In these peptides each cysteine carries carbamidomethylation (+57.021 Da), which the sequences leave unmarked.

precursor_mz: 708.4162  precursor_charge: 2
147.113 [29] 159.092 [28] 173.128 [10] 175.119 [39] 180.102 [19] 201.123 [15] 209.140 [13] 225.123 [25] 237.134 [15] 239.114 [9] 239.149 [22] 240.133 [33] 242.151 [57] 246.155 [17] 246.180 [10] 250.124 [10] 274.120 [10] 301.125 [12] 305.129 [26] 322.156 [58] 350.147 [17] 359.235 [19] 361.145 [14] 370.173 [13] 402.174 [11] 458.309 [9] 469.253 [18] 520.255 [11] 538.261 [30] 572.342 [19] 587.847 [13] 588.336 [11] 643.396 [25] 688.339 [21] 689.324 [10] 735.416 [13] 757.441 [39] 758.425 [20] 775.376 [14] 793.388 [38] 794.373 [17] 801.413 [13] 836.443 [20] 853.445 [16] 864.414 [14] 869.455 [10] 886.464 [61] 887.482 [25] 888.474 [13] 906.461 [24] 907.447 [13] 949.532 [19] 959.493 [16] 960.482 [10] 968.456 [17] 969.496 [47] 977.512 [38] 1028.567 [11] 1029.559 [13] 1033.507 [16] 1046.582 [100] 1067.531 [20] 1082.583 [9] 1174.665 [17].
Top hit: LQKPLTFNDLVK
Certainty: 99%
Other contenders: none in contention
Calculated monoisotopic mass: 1414.8184 Da
Error: -0.4 ppm
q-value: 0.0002
Protein match: Transmembrane protease serine 2 (TMPRSS2, O15393)
Precursor neutral mass: 1414.818 Da
Stretches of unproven order: L1-Q2, N8-L10
Annotation: y1 = 147.113 | y2 = 246.180 | y5 = 588.336 | y6 = 735.416 | y7 = 836.443 | y8 = 949.532 | y9 = 1046.582 | y10 = 1174.665 | y10(2+) = 587.847 | b2 = 242.151 | y9-H2O = 1028.567 | y9-NH3 = 1029.559 | b2-NH3 = 225.123

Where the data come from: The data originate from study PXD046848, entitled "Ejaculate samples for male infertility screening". The analysed material came from Homo sapiens. The study compares the proteome of whole ejaculate with the proteomes of seminal plasma and spermatozoa separated from the same ejaculate. The aim is to judge whether ejaculate can serve as a simple specimen for protein markers of male fertility. Semen came from three healthy normozoospermic fertile donors; each fraction was measured by label-free shotgun proteomics with technical replicate injections. Recorded for this sample: material: whole ejaculate; clinical group: healthy normozoospermic fertile. Proteins were digested with trypsin. The mass spectrometer was Q Exactive HF.